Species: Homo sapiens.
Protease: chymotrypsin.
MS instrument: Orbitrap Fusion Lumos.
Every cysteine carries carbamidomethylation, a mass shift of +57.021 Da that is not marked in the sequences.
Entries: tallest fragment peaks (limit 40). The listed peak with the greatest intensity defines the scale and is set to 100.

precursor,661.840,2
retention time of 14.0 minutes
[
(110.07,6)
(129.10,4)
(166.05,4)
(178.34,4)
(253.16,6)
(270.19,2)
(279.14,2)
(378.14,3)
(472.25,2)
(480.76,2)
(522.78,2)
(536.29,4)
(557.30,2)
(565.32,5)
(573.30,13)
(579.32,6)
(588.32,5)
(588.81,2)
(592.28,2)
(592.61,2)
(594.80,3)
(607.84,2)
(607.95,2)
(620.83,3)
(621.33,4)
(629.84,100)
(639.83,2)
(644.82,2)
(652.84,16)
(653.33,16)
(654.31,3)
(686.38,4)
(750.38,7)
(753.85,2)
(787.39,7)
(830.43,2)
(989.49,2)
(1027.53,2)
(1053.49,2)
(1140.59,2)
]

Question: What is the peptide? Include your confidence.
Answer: IRSTDVDRTLM(ox) (0.99)

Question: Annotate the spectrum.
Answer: 166.05 (y1), 253.16 (b2-NH3), 270.19 (b2), 279.14 (y2), 472.25 (b8^2), 522.78 (b9^2), 536.29 (y4), 573.30 (b5), 579.32 (b10^2), 629.84 (prec-CH4SO^2), 652.84 (prec-H2O^2), 653.33 (prec-NH3^2), 686.38 (y6-CH4SO), 750.38 (y6), 787.39 (b7), 989.49 (y9-CH4SO), 1027.53 (b9-NH3), 1053.49 (y9), 1140.59 (b10-NH3)